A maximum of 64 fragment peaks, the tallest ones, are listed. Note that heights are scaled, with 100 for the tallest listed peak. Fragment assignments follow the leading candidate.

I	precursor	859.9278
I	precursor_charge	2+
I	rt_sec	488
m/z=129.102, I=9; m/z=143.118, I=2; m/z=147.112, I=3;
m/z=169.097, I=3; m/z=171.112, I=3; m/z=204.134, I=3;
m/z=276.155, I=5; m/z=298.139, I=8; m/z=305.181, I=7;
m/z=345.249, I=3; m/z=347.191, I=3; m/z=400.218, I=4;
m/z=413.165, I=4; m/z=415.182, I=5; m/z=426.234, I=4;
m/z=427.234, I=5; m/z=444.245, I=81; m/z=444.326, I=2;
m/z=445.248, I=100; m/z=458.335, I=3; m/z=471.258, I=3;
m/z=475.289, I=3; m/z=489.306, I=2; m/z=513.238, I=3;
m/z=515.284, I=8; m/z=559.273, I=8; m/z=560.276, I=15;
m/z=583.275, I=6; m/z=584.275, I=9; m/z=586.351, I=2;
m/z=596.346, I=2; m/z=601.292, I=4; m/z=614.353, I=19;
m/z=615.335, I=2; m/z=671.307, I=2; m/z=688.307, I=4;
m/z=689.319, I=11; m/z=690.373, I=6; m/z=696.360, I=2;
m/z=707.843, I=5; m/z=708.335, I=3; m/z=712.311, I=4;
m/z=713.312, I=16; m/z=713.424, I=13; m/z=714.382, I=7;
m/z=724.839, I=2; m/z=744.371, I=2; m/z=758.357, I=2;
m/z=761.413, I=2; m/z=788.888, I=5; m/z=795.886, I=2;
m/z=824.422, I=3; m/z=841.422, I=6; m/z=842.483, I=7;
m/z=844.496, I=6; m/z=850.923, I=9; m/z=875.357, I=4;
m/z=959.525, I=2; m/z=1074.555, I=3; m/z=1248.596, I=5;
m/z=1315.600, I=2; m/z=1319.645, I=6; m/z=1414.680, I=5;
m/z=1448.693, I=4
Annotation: y1-H2O at 129.10; y1 at 147.11; y2 at 204.13; y3 at 305.18; b4 at 400.22; b5 at 471.26; y5 at 475.29; y7-NH3 at 614.35; b14^2 at 707.84; y14^2 at 724.84; b15^2 at 758.36; y15^2 at 788.89; y16^2 at 824.42; y9 at 844.50; p-H2O^2 at 850.92; b8 at 875.36; y10 at 959.53; y11 at 1074.56; y12 at 1248.60; b13 at 1315.60; y13 at 1319.65; b14 at 1414.68; y14 at 1448.69
Likeliest peptide: AAKEAC[Propionamide]DDGRGVAVTGK (highly likely)
Formula: C69H119N23O26S; Mass error: -0.4 ppm; Intensity explained: 23%; Backbone bonds with an ion: 13 of 16; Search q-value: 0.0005; Source protein: succinate dehydrogenase (Amuc_0985, B2UQS9); Protein positions: 351-367; Taxon: Akkermansia muciniphila; Residues whose order the peaks leave open: G9-V12

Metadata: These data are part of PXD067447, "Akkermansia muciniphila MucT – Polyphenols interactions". Taxonomy: Akkermansia muciniphila ATCC BAA-835. Sample conditions: strain: MucT (ATCC BAA-835); material: cells; medium: basal medium; treatment: vehicle control; time: 12 h. The peptides come from proteins digested with trypsin. Tandem mass spectra were obtained on Orbitrap Exploris 480 by means of HCD fragmentation.